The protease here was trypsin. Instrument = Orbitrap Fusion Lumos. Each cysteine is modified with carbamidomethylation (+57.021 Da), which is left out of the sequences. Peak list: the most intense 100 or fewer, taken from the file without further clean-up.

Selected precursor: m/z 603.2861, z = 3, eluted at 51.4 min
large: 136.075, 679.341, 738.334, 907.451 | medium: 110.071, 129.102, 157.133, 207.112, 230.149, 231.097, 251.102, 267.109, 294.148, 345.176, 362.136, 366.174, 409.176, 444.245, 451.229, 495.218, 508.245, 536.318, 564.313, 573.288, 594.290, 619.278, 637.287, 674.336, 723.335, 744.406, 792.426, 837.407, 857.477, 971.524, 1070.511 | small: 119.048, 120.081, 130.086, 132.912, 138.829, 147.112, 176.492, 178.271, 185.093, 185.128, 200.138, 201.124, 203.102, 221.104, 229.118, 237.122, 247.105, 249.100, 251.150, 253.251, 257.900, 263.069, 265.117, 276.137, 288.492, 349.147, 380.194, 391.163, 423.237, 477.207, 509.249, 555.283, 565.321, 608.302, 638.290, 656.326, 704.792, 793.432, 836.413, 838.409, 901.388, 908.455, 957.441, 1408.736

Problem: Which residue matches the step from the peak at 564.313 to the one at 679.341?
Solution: They sit 115.028 apart, and that matches aspartate (D) (residue mass 115.027).

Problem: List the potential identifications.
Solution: AIEHLDIDYTEVDM(+15.99)K
Chance of being right: 99%

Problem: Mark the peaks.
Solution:
907.451  b8
136.075  imm. Y
679.341  b6
738.334  y6
637.287  y5
294.148  y2
508.245  y4
674.336  y6-CH4SO
573.288  y5-CH4SO
792.426  b7
409.176  y3
157.133  a2
451.229  b4
230.149  y2-CH4SO
564.313  b5
1070.511  b9
345.176  y3-CH4SO
267.109  EH internal
444.245  y4-CH4SO
231.097  TE internal
619.278  y5-H2O
495.218  EHLD internal
129.102  y1-H2O
536.318  a5
110.071  imm. H
362.136  VDM(+15.99) internal
901.388  y7
793.432  b7 13C
203.102  TE-CO internal
391.163  y3-H2O
185.128  b2
237.122  YT-CO internal
423.237  a4
229.118  LD internal
380.194  IEH internal
265.117  YT internal
130.086  y1-NH3
276.137  y2-H2O
147.112  y1
251.150  HL internal
201.124  LD-CO internal
263.069  DM(+15.99) internal
249.100  EH-H2O internal
908.455  b8 13C
565.321  b5 13C
509.249  y4 13C
638.290  y5 13C